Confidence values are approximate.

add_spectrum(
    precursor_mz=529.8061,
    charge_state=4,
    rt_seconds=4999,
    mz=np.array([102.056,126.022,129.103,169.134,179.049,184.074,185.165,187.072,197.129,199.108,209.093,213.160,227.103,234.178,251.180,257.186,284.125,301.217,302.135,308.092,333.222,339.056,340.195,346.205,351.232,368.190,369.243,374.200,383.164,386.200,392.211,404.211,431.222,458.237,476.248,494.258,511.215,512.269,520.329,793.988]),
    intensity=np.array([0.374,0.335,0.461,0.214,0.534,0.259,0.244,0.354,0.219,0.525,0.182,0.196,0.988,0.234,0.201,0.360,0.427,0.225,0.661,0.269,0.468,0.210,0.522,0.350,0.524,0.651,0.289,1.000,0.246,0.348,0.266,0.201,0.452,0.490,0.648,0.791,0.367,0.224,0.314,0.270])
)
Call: VPALVHKDTVVKSVIVEPEG
Probability correct: 60%
Competing matches: nothing close
Measured neutral mass: 2115.195 Da
Annotated peaks:
  302.135 y3+
  284.125 y3-H2O+
  102.056 E immonium
  187.072 y2-H2O+
  793.988 b15++
  197.129 b2+
  169.134 a2+

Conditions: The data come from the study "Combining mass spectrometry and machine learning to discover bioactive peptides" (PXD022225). Species: Mus musculus. These are peptides measured without any protease digest. Fragmented by HCD.